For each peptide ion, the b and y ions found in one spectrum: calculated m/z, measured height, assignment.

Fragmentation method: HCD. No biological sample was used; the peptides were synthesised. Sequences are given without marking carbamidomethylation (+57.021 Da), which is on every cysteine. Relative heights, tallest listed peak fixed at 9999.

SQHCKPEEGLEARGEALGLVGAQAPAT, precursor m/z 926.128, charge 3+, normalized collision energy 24
mass 191.103, height 178, id y2
mass 288.155, height 7968, id y3
mass 353.157, height 244, id b3
mass 359.193, height 1670, id y4
mass 487.251, height 156, id y5
mass 513.187, height 249, id b4
mass 558.288, height 125, id y6
mass 583.767, height 83, id b10++
mass 615.310, height 324, id y7
mass 641.282, height 346, id b5
mass 648.288, height 75, id b11++
mass 714.378, height 258, id y8
mass 761.857, height 57, id b13++
mass 854.889, height 300, id b15++
mass 867.378, height 74, id b7
mass 884.484, height 116, id y10
mass 890.408, height 399, id b16++
mass 946.950, height 702, id b17++
mass 975.460, height 927, id b18++
mass 996.420, height 116, id b8
mass 1032.002, height 2693, id b19++
mass 1068.550, height 192, id y22++
mass 1081.537, height 3225, id b20++
mass 1110.047, height 1002, id b21++
mass 1145.566, height 1759, id b22++
mass 1209.595, height 3008, id b23++
mass 1245.114, height 9999, id b24++
mass 1295.568, height 108, id b11

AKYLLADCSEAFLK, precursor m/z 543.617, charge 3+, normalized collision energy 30
mass 147.113, height 3388, id y1
mass 200.139, height 2448, id b2
mass 204.136, height 84, id y3++
mass 260.197, height 2661, id y2
mass 295.189, height 217, id b5++
mass 330.708, height 194, id b6++
mass 347.692, height 178, id y6++
mass 363.203, height 1089, id b3
mass 388.221, height 676, id b7++
mass 407.265, height 2196, id y3
mass 427.707, height 2275, id y7++
mass 476.287, height 3816, id b4
mass 478.302, height 4875, id y4
mass 485.221, height 489, id y8++
mass 520.740, height 363, id y9++
mass 589.371, height 3999, id b5
mass 607.345, height 4311, id y5
mass 660.408, height 1999, id b6
mass 694.377, height 9999, id y6
mass 775.435, height 1745, id b7
mass 779.403, height 349, id y13++
mass 854.408, height 3569, id y7
mass 935.466, height 174, id b8
mass 969.435, height 2937, id y8
mass 1022.498, height 380, id b9
mass 1040.472, height 1345, id y9
mass 1153.556, height 270, id y10
mass 1222.577, height 207, id b11
mass 1369.646, height 106, id b12

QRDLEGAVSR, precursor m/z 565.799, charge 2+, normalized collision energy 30
mass 175.119, height 6220, id y1
mass 262.151, height 1382, id y2
mass 285.167, height 2981, id b2
mass 361.219, height 562, id y3
mass 385.693, height 378, id b7++
mass 400.194, height 3779, id b3
mass 489.278, height 9999, id y5
mass 501.770, height 691, id y9++
mass 513.278, height 423, id b4
mass 618.321, height 3222, id y6
mass 642.321, height 4157, id b5
mass 699.342, height 731, id b6
mass 731.405, height 4875, id y7
mass 770.379, height 3693, id b7
mass 846.432, height 6581, id y8
mass 869.448, height 4355, id b8
mass 956.480, height 3359, id b9

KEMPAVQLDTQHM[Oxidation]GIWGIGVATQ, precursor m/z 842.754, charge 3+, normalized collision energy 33
mass 147.076, height 9999, id y1
mass 248.124, height 4726, id y2
mass 258.145, height 686, id b2
mass 319.161, height 729, id y3
mass 389.185, height 1398, id b3
mass 557.275, height 379, id b5
mass 557.284, height 379, id b10++
mass 656.344, height 829, id b6
mass 689.843, height 534, id b12++
mass 707.351, height 294, id y13++
mass 763.361, height 623, id b13++
mass 784.402, height 576, id b7
mass 791.871, height 1035, id b14++
mass 848.413, height 1612, id b15++
mass 941.453, height 757, id b16++
mass 969.964, height 1891, id b17++
mass 1012.513, height 818, id b9
mass 1055.016, height 622, id b19++

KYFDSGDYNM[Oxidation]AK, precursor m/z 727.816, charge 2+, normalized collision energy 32
mass 147.113, height 3792, id y1
mass 218.150, height 4037, id y2
mass 292.166, height 5393, id b2
mass 365.185, height 2023, id y3
mass 439.234, height 2162, id b3
mass 479.228, height 2555, id y4
mass 545.727, height 722, id b9++
mass 554.261, height 3271, id b4
mass 619.245, height 1439, id b10++
mass 642.292, height 4868, id y5
mass 813.341, height 4443, id b7
mass 814.340, height 4204, id y7
mass 901.372, height 6972, id y8
mass 976.405, height 2532, id b8
mass 1016.399, height 6415, id y9
mass 1090.448, height 3611, id b9
mass 1163.467, height 9999, id y10
mass 1308.520, height 733, id b11
mass 1326.531, height 3422, id y11

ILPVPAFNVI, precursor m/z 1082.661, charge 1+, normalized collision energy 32
mass 227.175, height 4065, id b2
mass 324.228, height 3449, id b3
mass 660.372, height 9999, id y6
mass 856.493, height 1154, id y8
mass 969.577, height 1216, id y9

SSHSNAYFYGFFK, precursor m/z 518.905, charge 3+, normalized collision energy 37
mass 147.113, height 3506, id y1
mass 175.071, height 74, id b2
mass 221.128, height 43, id y3++
mass 257.106, height 90, id b5++
mass 292.625, height 307, id b6++
mass 294.181, height 8998, id y2
mass 312.130, height 2345, id b3
mass 331.171, height 231, id y5++
mass 374.156, height 66, id b7++
mass 399.162, height 1546, id b4
mass 404.705, height 52, id y6++
mass 441.250, height 2226, id y3
mass 498.271, height 8236, id y4
mass 513.205, height 2751, id b5
mass 584.242, height 9999, id b6
mass 661.334, height 6699, id y5
mass 747.306, height 1950, id b7
mass 808.403, height 3769, id y6
mass 894.374, height 333, id b8
mass 971.466, height 251, id y7

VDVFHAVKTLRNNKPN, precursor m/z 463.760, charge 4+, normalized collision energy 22
mass 133.061, height 430, id y1
mass 215.103, height 1103, id b2
mass 230.114, height 301, id y2
mass 314.171, height 112, id b3
mass 335.171, height 81, id b6++
mass 418.914, height 69, id y11+++
mass 448.753, height 85, id b8++
mass 464.600, height 742, id y12+++
mass 472.251, height 112, id y4
mass 478.767, height 63, id y8++
mass 513.623, height 1481, id y13+++
mass 541.642, height 164, id b14+++
mass 542.815, height 109, id y9++
mass 546.646, height 5327, id y14+++
mass 584.988, height 9999, id y15+++
mass 592.349, height 129, id y10++
mass 627.867, height 290, id y11++
mass 696.397, height 178, id y12++
mass 769.931, height 85, id y13++

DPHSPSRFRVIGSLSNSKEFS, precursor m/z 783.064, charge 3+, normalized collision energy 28
mass 253.118, height 7606, id y2
mass 382.161, height 2473, id y3
mass 712.381, height 7649, id y13++
mass 775.415, height 2691, id b14++
mass 818.931, height 9999, id b15++
mass 875.953, height 3206, id b16++
mass 919.469, height 7197, id b17++
mass 983.516, height 5076, id b18++